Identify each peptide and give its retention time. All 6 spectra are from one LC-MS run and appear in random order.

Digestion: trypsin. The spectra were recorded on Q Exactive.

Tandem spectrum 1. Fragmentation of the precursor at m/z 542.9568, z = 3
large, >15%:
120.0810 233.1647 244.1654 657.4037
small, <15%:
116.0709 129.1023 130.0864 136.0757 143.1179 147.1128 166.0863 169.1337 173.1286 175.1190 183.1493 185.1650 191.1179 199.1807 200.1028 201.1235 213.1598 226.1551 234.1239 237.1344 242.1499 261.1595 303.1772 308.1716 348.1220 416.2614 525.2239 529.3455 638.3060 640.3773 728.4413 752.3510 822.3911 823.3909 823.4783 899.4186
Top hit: VHAC[+57.0215]GLNFAQIIQR
P(correct): 99%
Peak identities:
- 120.0810: Imm-F
- 175.1190: y1+
- 200.1028: int. AQ
- 237.1344: b2+
- 242.1499: int. QI
- 303.1772: y2+
- 308.1716: b3+
- 416.2614: y3+
- 525.2239: b5+
- 529.3455: y4+
- 638.3060: b6+
- 640.3773: y5-NH3+
- 657.4037: y5+
- 728.4413: y6+
- 752.3510: b7+
- 899.4186: b8+
Retention time: 72.3 min

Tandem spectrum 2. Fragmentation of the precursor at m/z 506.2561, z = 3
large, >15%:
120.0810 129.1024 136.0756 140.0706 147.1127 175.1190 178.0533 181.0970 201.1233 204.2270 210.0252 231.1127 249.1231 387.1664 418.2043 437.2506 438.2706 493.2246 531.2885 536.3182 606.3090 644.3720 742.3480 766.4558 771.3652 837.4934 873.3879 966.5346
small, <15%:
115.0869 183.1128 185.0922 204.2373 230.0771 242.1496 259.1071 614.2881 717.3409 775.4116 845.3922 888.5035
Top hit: VDRENQMILQDR
P(correct): 99%
Peak identities:
- 175.1190: y1+
- 418.2043: y3+
- 531.2885: y4+
- 614.2881: b5+
- 644.3720: y5+
- 742.3480: b6+
- 775.4116: y6+
- 845.3922: a7+
- 873.3879: b7+
Retention time: 42.9 min

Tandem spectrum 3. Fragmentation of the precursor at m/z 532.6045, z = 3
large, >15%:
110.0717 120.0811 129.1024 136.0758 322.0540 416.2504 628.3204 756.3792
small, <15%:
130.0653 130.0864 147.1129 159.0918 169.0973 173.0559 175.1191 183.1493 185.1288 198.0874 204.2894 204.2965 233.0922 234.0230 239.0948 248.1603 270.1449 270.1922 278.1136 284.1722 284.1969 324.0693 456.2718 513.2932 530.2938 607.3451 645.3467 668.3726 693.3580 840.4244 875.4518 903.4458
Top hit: RLWGDQFYNPATK
P(correct): 99%
Peak identities:
- 120.0811: Imm-F
- 129.1024: y1-H2O+
- 130.0864: y1-NH3+
- 136.0758: Imm-Y
- 147.1129: y1+
- 159.0918: Imm-W
- 169.0973: int. PA
- 173.0559: int. GD
- 248.1603: y2+
- 270.1449: int. PAT
- 270.1922: b2+
- 278.1136: int. YN
- 416.2504: y4+
- 456.2718: b3+
- 513.2932: b4+
- 530.2938: y5+
- 628.3204: b5+
- 693.3580: y6+
- 756.3792: b6+
- 840.4244: y7+
- 875.4518: a7+
- 903.4458: b7+
Retention time: 64.4 min

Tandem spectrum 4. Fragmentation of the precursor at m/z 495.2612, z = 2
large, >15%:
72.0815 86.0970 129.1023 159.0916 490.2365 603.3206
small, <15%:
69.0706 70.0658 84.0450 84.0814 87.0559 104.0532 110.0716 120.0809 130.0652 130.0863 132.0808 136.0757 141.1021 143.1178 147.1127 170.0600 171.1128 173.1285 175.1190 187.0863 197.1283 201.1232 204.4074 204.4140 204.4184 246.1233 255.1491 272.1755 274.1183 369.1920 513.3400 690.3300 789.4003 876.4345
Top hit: ISWLSNNR
P(correct): 99%
Peak identities:
- 86.0970: Imm-L/I
- 87.0559: Imm-N
- 159.0916: Imm-W
- 173.1285: a2+
- 175.1190: y1+
- 201.1232: b2+
- 246.1233: int. SW-CO
- 274.1183: int. SW
- 369.1920: b3-H2O+
- 490.2365: y4+
- 603.3206: y5+
- 789.4003: y6+
- 876.4345: y7+
Retention time: 55.9 min

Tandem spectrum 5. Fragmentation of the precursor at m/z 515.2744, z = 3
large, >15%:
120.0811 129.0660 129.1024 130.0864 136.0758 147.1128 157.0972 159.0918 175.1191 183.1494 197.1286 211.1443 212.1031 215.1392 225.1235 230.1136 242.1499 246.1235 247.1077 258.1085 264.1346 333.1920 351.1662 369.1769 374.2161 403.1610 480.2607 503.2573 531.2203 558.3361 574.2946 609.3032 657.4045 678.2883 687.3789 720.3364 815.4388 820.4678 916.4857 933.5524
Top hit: EIGSLQTQLAEAQR
P(correct): 99%
Peak identities:
- 175.1191: y1+
- 215.1392: a2+
- 225.1235: b2-H2O+
- 369.1769: b4-H2O+
- 374.2161: y3+
- 503.2573: y4+
- 574.2946: y5+
- 687.3789: y6+
- 815.4388: y7+
- 916.4857: y8+
Retention time: 59.5 min

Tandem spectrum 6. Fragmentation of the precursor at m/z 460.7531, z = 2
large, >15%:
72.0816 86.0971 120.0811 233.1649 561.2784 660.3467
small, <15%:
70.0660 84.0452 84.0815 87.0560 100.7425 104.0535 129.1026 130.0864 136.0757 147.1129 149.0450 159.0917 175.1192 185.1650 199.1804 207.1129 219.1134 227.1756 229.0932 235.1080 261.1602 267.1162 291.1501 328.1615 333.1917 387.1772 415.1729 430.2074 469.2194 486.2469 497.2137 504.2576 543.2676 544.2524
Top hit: FIVGGNWK
P(correct): 99%
Peak identities:
- 72.0816: Imm-V
- 84.0815: Imm-K-NH3
- 86.0971: Imm-L/I
- 87.0560: Imm-N
- 120.0811: Imm-F
- 129.1026: y1-H2O+
- 130.0864: y1-NH3+
- 147.1129: y1+
- 159.0917: Imm-W
- 229.0932: int. GGN
- 233.1649: a2+
- 261.1602: b2+
- 328.1615: int. VGGN
- 333.1917: y2+
- 415.1729: int. GGNW
- 430.2074: y3-NH3+
- 486.2469: y4-H2O+
- 504.2576: y4+
- 544.2524: y5-NH3+
- 561.2784: y5+
- 660.3467: y6+
Retention time: 63.1 min